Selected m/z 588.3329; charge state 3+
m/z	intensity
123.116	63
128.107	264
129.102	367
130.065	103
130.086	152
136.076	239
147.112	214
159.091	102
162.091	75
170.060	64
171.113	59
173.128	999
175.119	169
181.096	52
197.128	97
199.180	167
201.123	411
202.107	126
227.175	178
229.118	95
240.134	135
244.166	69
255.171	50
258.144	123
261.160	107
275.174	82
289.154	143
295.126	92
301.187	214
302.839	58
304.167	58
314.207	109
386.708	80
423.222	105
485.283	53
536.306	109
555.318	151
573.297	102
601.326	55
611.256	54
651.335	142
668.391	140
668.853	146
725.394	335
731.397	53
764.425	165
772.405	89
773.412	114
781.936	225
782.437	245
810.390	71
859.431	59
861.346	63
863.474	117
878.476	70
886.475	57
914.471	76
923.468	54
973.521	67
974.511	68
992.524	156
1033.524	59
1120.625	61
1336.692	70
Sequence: SLILSEKEVLDLFEK (99%)
Mods: none | Molecular formula: C81H135N17O26 | Theoretical neutral mass: 1761.9764 Da | Precursor mass error: +0.3 ppm | Bonds covered: 10 of 14 | Source protein: Protein diaphanous homolog 2 (Diaph2, O70566) | Position in protein: 90-104 | Species: Mus musculus | Precursor neutral mass: 1761.977 Da | Order not fixed by the main ion series: S1-L2, S5-E6, E8-V9, F13-E14
Interpreted peaks:
123.116	63	?
128.107	264	?
129.102	367	y1-H2O
130.065	103	?
130.086	152	y1-NH3
136.076	239	?
147.112	214	y1
159.091	102	?
162.091	75	?
170.060	64	?
171.113	59	?
173.128	999	a2
175.119	169	?
181.096	52	?
197.128	97	?
199.180	167	internal LI-CO
201.123	411	b2
202.107	126	?
227.175	178	internal LI
229.118	95	internal EV
240.134	135	?
244.166	69	?
255.171	50	?
258.144	123	y2-H2O
261.160	107	internal LF
275.174	82	?
289.154	143	?
295.126	92	?
301.187	214	?
302.839	58	?
304.167	58	?
314.207	109	b3
386.708	80	?
423.222	105	y3
485.283	53	?
536.306	109	y4
555.318	151	?
573.297	102	?
601.326	55	?
611.256	54	?
651.335	142	y5
668.391	140	?
668.853	146	y11(2+)
725.394	335	y12(2+)
731.397	53	?
764.425	165	y6
772.405	89	?
773.412	114	?
781.936	225	y13(2+)
782.437	245	y13(2+) 13C
810.390	71	?
859.431	59	?
861.346	63	?
863.474	117	?
878.476	70	?
886.475	57	?
914.471	76	?
923.468	54	?
973.521	67	?
974.511	68	y8-H2O
992.524	156	y8
1033.524	59	?
1120.625	61	y9
1336.692	70	y11

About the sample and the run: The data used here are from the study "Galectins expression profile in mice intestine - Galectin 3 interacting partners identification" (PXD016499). The specimen is from Mus musculus. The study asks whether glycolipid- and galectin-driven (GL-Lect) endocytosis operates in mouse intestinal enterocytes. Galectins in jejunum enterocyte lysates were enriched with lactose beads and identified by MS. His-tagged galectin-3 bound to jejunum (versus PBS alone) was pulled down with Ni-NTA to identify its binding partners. Sample details: strain: C57BL/6; material: jejunum enterocytes. Proteolysis was carried out with trypsin. The data were collected using HCD fragmentation.